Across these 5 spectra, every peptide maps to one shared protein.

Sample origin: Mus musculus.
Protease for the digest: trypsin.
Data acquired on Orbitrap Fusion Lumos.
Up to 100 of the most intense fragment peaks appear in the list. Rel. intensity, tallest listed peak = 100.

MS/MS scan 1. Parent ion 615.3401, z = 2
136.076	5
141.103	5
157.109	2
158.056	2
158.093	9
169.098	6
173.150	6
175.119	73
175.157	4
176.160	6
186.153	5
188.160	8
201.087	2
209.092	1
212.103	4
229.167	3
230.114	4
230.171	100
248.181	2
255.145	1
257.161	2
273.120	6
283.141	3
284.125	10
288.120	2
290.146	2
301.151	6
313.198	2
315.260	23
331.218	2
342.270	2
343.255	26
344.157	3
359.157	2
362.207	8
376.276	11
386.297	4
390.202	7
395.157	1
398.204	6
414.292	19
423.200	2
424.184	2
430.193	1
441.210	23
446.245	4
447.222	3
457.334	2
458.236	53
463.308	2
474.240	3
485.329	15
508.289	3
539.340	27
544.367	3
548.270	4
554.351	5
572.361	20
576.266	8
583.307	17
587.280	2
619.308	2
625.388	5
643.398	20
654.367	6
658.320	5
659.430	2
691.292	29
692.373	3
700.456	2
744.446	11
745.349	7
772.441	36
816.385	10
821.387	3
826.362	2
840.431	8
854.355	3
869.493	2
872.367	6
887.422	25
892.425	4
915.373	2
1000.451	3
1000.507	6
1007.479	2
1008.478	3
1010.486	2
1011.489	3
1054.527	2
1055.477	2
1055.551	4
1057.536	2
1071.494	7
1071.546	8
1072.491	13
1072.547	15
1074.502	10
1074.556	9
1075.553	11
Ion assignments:
int PA-CO: 141.103
y1-H2O: 157.109
y1-NH3: 158.093
int PA: 169.098
y1: 175.119
int AE: 201.087
int AAS-H2O: 212.103
int AAS: 230.114
tag ion: 230.171
y2-NH3: 273.120
int PAD: 284.125
int SAE: 288.120
y2: 290.146
int AASA: 301.151
a1: 315.260
b1: 343.255
y3-NH3: 344.157
int ASAE: 359.157
a2: 386.297
b2: 414.292
y4-NH3: 441.210
a3: 457.334
y4: 458.236
b3: 485.329
a4: 544.367
b4-H2O: 554.351
b4: 572.361
y5: 587.280
b5-H2O: 625.388
b5: 643.398
y6: 658.320
a6: 744.446
y7: 745.349
b6: 772.441
y8: 816.385
b7: 869.493
y9: 887.422
b9: 1055.551
Ranking:
1. [TMT6plex]-IAASAEPADR: 99%

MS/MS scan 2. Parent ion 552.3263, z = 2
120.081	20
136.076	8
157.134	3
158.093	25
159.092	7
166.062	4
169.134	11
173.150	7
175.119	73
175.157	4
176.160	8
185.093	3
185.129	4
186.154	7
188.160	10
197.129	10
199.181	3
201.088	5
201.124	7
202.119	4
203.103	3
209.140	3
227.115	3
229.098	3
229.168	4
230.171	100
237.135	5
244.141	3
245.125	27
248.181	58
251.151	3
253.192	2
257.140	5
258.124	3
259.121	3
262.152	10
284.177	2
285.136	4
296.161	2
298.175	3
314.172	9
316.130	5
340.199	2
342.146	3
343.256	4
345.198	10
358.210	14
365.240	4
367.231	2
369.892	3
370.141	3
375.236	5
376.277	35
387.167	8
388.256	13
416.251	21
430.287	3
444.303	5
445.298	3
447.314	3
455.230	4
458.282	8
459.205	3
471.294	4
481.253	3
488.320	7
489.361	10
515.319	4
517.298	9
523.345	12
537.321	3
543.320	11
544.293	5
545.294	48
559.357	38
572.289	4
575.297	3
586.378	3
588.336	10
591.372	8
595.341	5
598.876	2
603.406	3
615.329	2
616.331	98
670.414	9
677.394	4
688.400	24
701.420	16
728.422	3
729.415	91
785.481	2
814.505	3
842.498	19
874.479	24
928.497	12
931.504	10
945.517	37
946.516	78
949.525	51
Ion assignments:
int AL-CO: 157.134
y1-NH3: 158.093
imm W: 159.092
y1: 175.119
int AL: 185.129
int EA: 201.088
int LS: 201.124
tag ion: 230.171
y2-H2O: 244.141
y2-NH3: 245.125
y2: 262.152
int EAL-H2O: 296.161
int EAL: 314.172
y3-NH3: 358.210
y3: 375.236
a1: 388.256
b1: 416.251
y4-NH3: 471.294
y4: 488.320
a2: 517.298
p-H2O²⁺: 543.320
b2: 545.294
y5: 559.357
a3: 588.336
b3: 616.331
y6: 688.400
a4: 701.420
b4: 729.415
a5: 814.505
b5: 842.498
Ranking:
1. [TMT6plex]-WEALLSR: 98%

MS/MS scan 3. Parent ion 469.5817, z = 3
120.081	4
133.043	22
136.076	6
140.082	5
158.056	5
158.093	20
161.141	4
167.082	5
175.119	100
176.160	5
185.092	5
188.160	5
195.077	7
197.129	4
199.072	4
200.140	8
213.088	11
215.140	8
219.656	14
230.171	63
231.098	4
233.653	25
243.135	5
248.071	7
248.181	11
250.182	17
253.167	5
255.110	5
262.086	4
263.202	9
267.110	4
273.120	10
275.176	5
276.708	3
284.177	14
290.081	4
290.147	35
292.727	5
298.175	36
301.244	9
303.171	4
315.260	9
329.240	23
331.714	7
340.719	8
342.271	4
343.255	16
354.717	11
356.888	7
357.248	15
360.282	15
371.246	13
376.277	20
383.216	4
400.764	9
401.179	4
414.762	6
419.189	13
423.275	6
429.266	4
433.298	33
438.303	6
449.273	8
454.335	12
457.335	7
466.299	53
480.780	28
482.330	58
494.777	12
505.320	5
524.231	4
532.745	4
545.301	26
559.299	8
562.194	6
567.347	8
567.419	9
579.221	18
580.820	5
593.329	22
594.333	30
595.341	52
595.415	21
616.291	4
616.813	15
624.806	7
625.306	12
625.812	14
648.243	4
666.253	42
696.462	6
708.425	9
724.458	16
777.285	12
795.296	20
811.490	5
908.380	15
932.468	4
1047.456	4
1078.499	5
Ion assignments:
imm C(cam): 133.043
y1-NH3: 158.093
y1: 175.119
tag ion: 230.171
b2²⁺: 250.182
y2-NH3: 273.120
y2: 290.147
a1: 315.260
b1: 343.255
b4²⁺: 371.246
y3-H2O: 401.179
b5²⁺: 414.762
y3: 419.189
b2-NH3: 482.330
b6²⁺: 494.777
y8-NH3²⁺: 524.231
y8²⁺: 532.745
b7²⁺: 559.299
y4-NH3: 562.194
y4: 579.221
b3-NH3: 595.415
b8²⁺: 616.813
y5-H2O: 648.243
y5: 666.253
b4-NH3: 724.458
y6-H2O: 777.285
y6: 795.296
b5-NH3: 811.490
y7: 908.380
y8-NH3: 1047.456
Ranking:
1. [TMT6plex]-LRLESC[Carbamidomethyl]EDR: 99%

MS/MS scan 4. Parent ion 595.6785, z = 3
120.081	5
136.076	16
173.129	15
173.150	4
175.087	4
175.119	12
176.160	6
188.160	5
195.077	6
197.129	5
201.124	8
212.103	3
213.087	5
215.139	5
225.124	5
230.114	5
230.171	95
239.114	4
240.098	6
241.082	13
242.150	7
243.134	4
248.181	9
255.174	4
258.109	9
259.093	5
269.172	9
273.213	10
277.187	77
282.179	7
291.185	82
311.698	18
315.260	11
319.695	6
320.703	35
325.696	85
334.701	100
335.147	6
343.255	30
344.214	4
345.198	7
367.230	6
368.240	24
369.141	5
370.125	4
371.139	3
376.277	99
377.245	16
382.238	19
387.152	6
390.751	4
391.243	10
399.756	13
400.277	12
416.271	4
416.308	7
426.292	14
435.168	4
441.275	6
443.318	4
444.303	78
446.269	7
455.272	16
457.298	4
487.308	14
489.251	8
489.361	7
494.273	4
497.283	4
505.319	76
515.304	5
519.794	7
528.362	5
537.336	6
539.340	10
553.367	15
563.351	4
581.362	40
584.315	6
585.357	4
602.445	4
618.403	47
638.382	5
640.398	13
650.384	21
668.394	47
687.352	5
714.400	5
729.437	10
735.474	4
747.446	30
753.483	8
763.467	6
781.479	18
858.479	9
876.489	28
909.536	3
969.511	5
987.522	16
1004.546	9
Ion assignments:
int SL-CO: 173.129
int SL: 201.124
int EL-CO: 215.139
int EL-H2O: 225.124
int QE-CO: 230.114
tag ion: 230.171
int TH: 239.114
int QE-H2O: 240.098
int EE-H2O: 241.082
int LQ: 242.150
int EL: 243.134
int QE: 258.109
int EE: 259.093
b3-H2O²⁺: 282.179
b3²⁺: 291.185
a1: 315.260
b4-H2O²⁺: 325.696
b4²⁺: 334.701
b1: 343.255
int QEE-H2O: 369.141
y1: 376.277
b5-H2O²⁺: 382.238
int QEE: 387.152
b5²⁺: 391.243
a2: 416.308
b2-H2O: 426.292
b2: 444.303
b6-H2O²⁺: 446.269
b6²⁺: 455.272
y2-H2O: 487.308
y2: 505.319
b7²⁺: 519.794
a3: 553.367
b3-H2O: 563.351
b3: 581.362
b8²⁺: 584.315
y3: 618.403
a4: 640.398
b4-H2O: 650.384
b4: 668.394
y4-H2O: 729.437
y4: 747.446
a5: 753.483
b5-H2O: 763.467
b5: 781.479
y5-H2O: 858.479
y5: 876.489
b6: 909.536
y6-NH3: 987.522
y6: 1004.546
Ranking:
1. [TMT6plex]-LTHSLQEELEK[TMT6plex]: 99%

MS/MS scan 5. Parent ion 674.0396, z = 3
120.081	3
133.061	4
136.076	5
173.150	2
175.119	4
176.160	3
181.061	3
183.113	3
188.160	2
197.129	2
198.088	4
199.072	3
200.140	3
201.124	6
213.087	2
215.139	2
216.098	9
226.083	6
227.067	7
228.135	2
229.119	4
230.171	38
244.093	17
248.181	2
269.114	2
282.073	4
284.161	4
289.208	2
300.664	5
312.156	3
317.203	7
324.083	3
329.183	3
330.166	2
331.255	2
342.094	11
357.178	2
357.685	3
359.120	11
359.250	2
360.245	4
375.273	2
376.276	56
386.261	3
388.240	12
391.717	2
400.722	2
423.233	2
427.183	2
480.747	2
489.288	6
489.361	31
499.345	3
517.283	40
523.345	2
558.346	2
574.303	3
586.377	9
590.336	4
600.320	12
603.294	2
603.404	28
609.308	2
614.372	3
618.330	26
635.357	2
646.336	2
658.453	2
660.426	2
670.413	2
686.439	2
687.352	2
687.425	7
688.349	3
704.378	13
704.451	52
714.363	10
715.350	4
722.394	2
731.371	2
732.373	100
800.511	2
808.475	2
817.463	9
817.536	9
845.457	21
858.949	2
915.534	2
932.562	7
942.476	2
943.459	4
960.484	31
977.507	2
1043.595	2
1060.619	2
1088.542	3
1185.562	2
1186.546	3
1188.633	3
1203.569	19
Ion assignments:
int IT-H2O: 197.129
int TN-H2O: 198.088
int NI-CO: 200.140
int ID-CO: 201.124
int IT: 215.139
int TN: 216.098
int NI: 228.135
int ID: 229.119
tag ion: 230.171
int DQ: 244.093
a1: 289.208
int DIT-H2O: 312.156
b1: 317.203
int TNI: 329.183
int DIT: 330.166
int IDQ: 357.178
int DQD: 359.120
y1-NH3: 359.250
a2: 360.245
y1: 376.276
b2: 388.240
a3: 489.288
y2: 489.361
b3: 517.283
y3-NH3: 586.377
a4: 590.336
b4-H2O: 600.320
y3: 603.404
b4: 618.330
y4-H2O: 686.439
y4-NH3: 687.425
a5: 704.378
y4: 704.451
b5-H2O: 714.363
b5-NH3: 715.350
b5: 732.373
y5-NH3: 800.511
a6: 817.463
y5: 817.536
b6: 845.457
y6-NH3: 915.534
y6: 932.562
b7-H2O: 942.476
b7-NH3: 943.459
b7: 960.484
y7-NH3: 1043.595
y7: 1060.619
b8: 1088.542
b9-H2O: 1185.562
b9-NH3: 1186.546
b9: 1203.569
Ranking:
1. [TMT6plex]-SAETNIDQDITNLK[TMT6plex]: 99%

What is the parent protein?
Dystonin (Dst, Q91ZU6).